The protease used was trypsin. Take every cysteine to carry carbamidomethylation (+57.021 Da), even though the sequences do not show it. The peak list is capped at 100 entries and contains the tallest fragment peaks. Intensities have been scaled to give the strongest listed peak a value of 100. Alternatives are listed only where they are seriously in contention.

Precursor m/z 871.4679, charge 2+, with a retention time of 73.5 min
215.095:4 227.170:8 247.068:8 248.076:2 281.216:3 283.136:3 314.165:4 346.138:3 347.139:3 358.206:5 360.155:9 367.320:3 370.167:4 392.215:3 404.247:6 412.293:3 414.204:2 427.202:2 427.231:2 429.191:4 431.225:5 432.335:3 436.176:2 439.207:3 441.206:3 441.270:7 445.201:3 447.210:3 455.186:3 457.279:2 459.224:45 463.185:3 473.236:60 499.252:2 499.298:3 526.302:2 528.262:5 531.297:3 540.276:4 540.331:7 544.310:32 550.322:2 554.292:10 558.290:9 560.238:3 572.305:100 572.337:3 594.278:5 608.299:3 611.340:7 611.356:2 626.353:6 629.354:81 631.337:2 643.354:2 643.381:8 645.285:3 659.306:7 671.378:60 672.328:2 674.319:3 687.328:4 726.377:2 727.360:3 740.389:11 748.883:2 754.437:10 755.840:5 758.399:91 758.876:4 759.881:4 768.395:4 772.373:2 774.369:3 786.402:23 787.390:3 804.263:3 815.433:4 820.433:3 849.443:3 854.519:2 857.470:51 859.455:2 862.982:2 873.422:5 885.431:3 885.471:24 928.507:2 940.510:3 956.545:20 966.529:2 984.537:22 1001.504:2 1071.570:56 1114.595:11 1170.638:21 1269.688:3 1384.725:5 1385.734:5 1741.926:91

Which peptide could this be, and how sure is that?
LLMDVVDVVEPQGSLK (99%)

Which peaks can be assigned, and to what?
404.247 (y4+), 629.354 (y6+), 758.399 (y7+), 857.470 (y8+), 956.545 (y9+), 1071.570 (y10+), 1170.638 (y11+), 1269.688 (y12+), 1384.725 (y13+), 227.170 (b2+), 473.236 (b4+), 572.305 (b5+), 671.378 (b6+), 786.402 (b7+), 885.471 (b8+), 984.537 (b9+), 611.356 (y6-H2O+), 740.389 (y7-H2O+), 626.353 (y12-H2O++), 554.292 (b5-H2O+), 768.395 (b7-H2O+), 966.529 (b9-H2O+), 544.310 (a5+), 643.381 (a6+), 1741.926 (precursor+), 283.136 (int PQG), 360.155 (int LMD), 370.167 (int PQGS), 459.224 (int LMDV), 1385.734 (y13+ 13C)

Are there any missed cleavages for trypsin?
There are none.

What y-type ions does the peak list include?
y4, y6, y7, y8, y9, y10, y11, y12 and y13.